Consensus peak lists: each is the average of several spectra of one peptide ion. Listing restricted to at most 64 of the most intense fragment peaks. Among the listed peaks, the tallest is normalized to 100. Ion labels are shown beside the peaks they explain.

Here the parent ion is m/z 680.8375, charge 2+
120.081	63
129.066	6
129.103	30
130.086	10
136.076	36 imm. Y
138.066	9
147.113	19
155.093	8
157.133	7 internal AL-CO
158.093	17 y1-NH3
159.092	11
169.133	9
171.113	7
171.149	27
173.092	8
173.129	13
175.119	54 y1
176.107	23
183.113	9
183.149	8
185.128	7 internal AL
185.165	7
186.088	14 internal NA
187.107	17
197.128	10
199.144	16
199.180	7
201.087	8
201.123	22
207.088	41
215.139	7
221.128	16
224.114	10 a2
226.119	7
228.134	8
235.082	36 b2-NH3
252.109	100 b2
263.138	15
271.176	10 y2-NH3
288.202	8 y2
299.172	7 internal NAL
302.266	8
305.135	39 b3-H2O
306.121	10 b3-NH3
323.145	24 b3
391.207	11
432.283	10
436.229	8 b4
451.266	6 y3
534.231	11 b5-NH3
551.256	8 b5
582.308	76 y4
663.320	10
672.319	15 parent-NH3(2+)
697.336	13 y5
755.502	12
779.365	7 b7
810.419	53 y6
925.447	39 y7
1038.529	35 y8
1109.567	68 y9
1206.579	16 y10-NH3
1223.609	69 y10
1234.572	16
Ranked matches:
* HNALDLDMYLR	near certain, 99%
Elemental formula: C59H93N17O18S
Calculated monoisotopic mass: 1359.6605 Da
Backbone bonds with an ion: 10 of 10

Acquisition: Derived from Escherichia coli. How were the ions fragmented? By HCD.